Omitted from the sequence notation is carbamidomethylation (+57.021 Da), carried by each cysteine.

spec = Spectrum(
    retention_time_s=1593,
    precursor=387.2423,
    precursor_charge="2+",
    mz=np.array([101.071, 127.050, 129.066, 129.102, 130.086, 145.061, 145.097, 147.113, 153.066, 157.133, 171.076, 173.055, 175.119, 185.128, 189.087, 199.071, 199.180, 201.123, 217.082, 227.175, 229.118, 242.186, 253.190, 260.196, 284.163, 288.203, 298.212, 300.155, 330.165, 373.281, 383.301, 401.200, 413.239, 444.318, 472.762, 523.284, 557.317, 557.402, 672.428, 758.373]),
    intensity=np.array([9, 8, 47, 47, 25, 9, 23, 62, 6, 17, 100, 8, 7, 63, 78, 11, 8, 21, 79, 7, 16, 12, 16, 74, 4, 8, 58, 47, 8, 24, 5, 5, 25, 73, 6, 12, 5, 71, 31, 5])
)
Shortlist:
1) TDIALLK	near certain
Molecular formula: C35H64N8O11
Error: +0.8 ppm
Cleavages seen: 6 of 6
Stretches of unproven order: none
Assigned peaks: 217.082: b2, 189.087: a2, 260.196: y2, 444.318: y4, 557.402: y5, 185.128: int IA, 147.113: y1, 298.212: int IAL, 129.102: y1-H2O, 300.155: int DIA, 672.428: y6, 413.239: int DIAL, 130.086: y1-NH3, 373.281: y3, 201.123: int DI-CO, 157.133: int IA-CO, 229.118: int DI, 242.186: y2-H2O, 199.071: b2-H2O, 199.180: int LL-CO, 330.165: b3, 227.175: int LL, 401.200: b4

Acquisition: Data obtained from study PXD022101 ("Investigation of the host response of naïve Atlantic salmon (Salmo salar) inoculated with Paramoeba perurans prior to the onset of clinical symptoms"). Taxon: Salmo salar. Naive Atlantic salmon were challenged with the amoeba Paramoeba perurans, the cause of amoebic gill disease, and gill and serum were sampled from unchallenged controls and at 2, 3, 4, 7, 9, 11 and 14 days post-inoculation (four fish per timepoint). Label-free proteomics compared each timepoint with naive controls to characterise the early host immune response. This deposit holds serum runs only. Conditions of this sample: material: blood serum. The protease used was trypsin. Acquisition: HCD on Q Exactive.